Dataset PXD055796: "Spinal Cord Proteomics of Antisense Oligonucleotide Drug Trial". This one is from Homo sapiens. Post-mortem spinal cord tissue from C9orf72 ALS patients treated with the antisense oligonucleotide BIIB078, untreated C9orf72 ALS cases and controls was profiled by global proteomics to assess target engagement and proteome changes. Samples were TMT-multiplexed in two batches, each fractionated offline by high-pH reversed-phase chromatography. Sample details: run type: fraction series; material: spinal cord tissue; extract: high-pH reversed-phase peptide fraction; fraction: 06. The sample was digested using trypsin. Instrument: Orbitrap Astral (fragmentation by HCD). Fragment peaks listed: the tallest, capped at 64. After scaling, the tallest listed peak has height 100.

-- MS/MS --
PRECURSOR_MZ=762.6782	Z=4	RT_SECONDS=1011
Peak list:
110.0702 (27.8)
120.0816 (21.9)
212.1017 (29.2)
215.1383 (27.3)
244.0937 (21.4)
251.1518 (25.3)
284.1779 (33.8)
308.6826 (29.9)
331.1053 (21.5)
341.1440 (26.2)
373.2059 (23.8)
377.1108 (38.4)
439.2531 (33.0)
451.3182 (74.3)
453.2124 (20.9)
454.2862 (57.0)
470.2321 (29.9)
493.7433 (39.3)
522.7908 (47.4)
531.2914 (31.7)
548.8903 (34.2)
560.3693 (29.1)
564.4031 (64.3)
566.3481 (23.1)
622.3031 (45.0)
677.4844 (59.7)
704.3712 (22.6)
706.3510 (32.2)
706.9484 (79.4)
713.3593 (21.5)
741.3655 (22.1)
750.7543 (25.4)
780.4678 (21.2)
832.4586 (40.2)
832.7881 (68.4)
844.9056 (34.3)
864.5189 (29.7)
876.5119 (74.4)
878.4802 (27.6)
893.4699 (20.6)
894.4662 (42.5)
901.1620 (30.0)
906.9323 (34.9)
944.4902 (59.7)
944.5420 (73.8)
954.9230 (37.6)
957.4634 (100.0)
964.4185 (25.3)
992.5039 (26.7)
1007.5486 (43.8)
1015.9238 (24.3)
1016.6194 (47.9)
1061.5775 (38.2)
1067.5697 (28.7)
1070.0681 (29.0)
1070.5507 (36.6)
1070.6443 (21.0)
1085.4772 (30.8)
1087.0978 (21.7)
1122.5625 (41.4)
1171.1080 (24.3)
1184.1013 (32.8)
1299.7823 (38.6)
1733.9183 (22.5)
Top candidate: (tmtpro)-VETELQGVC(cam)DTVLGLLDSHLIK(tmtpro)
P(correct): 0.90
Other possibilities: none
PTMs: a TMTpro tag on the N-terminus, carbamidomethylation on C9 and a TMTpro tag on K22
Theoretical neutral mass: 3046.6870 Da
Precursor mass error: -1.1 ppm
Matched intensity: 28%
Cleavages seen: 10 of 21
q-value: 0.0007
Order taken from the database: V1-L5, Q6-G7, D10-V12, G14-L16, D17-H19
Annotation: y10++ 706.9484; b5 876.5119; y1 451.3182; y14++ 944.5420; y2 564.4031; y3 677.4844; y6 1016.6194; y9 1299.7823; internal C(cam)DT 377.1108; b7 1061.5775; y13++ 864.5189; immonium H 110.0702; internal LDSH 453.2124